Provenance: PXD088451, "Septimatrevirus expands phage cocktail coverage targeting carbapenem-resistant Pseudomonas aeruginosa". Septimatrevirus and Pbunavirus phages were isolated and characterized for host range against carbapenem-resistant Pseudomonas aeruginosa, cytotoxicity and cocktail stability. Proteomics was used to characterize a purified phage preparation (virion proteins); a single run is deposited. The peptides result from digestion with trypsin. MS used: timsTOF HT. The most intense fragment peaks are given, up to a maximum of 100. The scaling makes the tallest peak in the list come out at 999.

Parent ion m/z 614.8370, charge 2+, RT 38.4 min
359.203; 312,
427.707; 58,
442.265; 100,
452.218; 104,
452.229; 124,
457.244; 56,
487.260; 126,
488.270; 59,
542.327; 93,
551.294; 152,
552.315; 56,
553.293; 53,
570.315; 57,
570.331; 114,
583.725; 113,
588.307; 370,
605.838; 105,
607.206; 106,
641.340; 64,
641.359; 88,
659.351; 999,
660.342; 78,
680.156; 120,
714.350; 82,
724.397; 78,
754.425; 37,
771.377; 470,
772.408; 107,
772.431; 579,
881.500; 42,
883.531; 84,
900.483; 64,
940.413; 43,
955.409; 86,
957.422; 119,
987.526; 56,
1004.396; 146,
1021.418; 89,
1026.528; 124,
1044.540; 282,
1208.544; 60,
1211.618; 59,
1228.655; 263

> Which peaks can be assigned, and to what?
359.203 (y3) | 487.260 (y4) | 588.307 (y5) | 659.351 (y6) | 772.431 (y7) | 900.483 (y8) | 987.526 (y9) | 1044.540 (y10) | 457.244 (b5) | 570.331 (b6) | 641.359 (b7) | 641.340 (y6-H2O) | 754.425 (y7-H2O) | 1026.528 (y10-H2O) | 570.315 (y11-H2O²⁺) | 552.315 (b6-H2O) | 553.293 (b6-NH3) | 724.397 (b8-H2O) | 542.327 (a6) | 605.838 (prec-H2O²⁺) | 1228.655 (prec)

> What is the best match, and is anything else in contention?
ALGSQIATQPSR
Match probability: 0.99
Close rivals: none in contention